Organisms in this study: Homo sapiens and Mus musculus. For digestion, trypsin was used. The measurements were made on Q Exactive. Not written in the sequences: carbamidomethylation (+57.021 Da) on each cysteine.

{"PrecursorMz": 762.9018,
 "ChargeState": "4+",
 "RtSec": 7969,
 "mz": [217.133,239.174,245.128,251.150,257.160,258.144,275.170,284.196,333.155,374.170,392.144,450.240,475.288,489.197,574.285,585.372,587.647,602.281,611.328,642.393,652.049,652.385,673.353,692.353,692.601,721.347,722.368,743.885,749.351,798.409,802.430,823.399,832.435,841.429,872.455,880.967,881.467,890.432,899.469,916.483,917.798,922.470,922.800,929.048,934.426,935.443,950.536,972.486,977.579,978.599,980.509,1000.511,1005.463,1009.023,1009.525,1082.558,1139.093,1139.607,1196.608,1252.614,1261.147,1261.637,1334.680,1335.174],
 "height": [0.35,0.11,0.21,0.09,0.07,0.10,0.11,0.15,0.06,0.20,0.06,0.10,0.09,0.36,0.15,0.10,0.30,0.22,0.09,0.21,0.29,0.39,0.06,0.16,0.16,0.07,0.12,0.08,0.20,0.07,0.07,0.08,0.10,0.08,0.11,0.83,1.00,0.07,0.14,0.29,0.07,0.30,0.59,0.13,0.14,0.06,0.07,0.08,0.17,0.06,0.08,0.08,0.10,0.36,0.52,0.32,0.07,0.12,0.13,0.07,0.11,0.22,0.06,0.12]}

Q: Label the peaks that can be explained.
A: 275.170 y2 +QK | 475.288 y4 +TV | 950.536 y8 | 832.435 y15++ | 880.967 y16++ +P | 587.647 y16+++ | 916.483 y17++ +A | 611.328 y17+++ | 980.509 y18++ +Q | 1009.023 y19++ +G | 1082.558 y20++ +F | 1139.093 y21++ +L | 1196.608 y22++ +D | 1261.147 y23++ +E | 1334.680 y24++ +F | 922.470 y25+++ +P | 284.196 b3 +ALV | 257.160 y2-H2O | 258.144 y2-NH3 | 872.455 y16-NH3++ | 1000.511 y19-NH3++ | 1252.614 y23-NH3++ | 333.155 internal FGQ | 374.170 internal PFE | 392.144 internal FED | 489.197 internal PFED | 602.281 internal PFEDL | 749.351 internal PFEDLF | 881.467 y16++ 13C | 922.800 y25+++ 13C | 1009.525 y19++ 13C | 1335.174 y24++ 13C

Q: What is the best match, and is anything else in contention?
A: ALVPFEDLFGQAPGGERDKASFLQTVQK
Confidence in the match: firm